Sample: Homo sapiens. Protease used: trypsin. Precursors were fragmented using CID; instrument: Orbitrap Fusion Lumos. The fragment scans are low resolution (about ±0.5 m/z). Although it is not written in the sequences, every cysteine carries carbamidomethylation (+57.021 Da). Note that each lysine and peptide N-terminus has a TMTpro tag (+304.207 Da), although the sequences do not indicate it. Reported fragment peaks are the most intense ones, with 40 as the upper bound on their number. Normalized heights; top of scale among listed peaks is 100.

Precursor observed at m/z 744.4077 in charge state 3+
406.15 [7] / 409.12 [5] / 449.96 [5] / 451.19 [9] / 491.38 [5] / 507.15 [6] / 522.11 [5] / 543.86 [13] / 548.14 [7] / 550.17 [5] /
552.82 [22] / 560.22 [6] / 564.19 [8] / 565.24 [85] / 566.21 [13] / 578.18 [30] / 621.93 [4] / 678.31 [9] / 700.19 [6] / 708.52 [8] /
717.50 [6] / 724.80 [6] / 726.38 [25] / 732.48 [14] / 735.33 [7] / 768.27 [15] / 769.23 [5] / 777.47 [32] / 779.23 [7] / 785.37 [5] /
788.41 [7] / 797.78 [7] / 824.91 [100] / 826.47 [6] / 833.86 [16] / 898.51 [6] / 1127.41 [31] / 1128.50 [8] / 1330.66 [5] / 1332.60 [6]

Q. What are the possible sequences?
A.
1. WMFETQPLDTINK 0.99

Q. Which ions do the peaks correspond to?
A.
451.19 y1
543.86 y7-18^2+
548.14 y2-17
552.82 y7^2+
564.19 b6^2+
565.24 y2
566.21 y2 13C
678.31 y3
768.27 b10-18^2+
777.47 b10^2+
824.91 b11-18^2+
833.86 b11^2+
1127.41 b6
1128.50 b6 13C

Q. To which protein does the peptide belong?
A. Xin actin-binding repeat-containing protein 2 (XIRP2, A4UGR9), residues 597 to 609.

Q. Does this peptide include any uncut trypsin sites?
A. No.

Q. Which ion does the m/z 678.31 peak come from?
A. The signal at m/z 678.31 is annotated y3: the last 3 residues (INK), charge 1+.